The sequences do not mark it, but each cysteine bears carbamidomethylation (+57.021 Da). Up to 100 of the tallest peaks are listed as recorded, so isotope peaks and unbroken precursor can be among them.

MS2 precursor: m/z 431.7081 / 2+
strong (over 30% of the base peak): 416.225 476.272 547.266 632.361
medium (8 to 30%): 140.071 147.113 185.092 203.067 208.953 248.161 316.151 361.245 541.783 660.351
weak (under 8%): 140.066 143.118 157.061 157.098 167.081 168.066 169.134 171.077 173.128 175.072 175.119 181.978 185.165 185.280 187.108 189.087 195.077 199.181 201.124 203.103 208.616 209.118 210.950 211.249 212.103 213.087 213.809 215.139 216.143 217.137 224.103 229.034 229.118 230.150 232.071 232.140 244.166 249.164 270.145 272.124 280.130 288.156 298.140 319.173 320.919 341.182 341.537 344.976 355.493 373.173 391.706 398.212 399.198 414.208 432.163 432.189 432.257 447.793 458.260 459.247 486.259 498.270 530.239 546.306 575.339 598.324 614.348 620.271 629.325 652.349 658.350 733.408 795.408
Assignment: SDIMPSGR (confident, 99%)
Mods: none; Chemical formula: C34H59N11O13S; Error: +0.2 ppm; Matched intensity: 49%; Taxon: Mus musculus; Observed mass: 861.402 Da; Residues the ladder does not order: S1-D2
Matched peaks:
157.098: int PS-CO
167.081: int PS-H2O
175.072: a2
175.119: y1
185.092: int PS
201.124: int DI-CO
203.067: b2
208.616: y4 2+
209.118: y4 2+ iso1
229.118: int DI
232.140: y2
288.156: a3
298.140: b3-H2O
316.151: b3
319.173: y3
398.212: y4-H2O
399.198: y4-NH3
416.225: y4
530.239: y5-NH3
547.266: y5
660.351: y6

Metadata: Source organism: Mus musculus. Digestion: trypsin. Spectra were acquired on Q Exactive HF. The software merged each recognised isotope cluster into one peak at charge 1.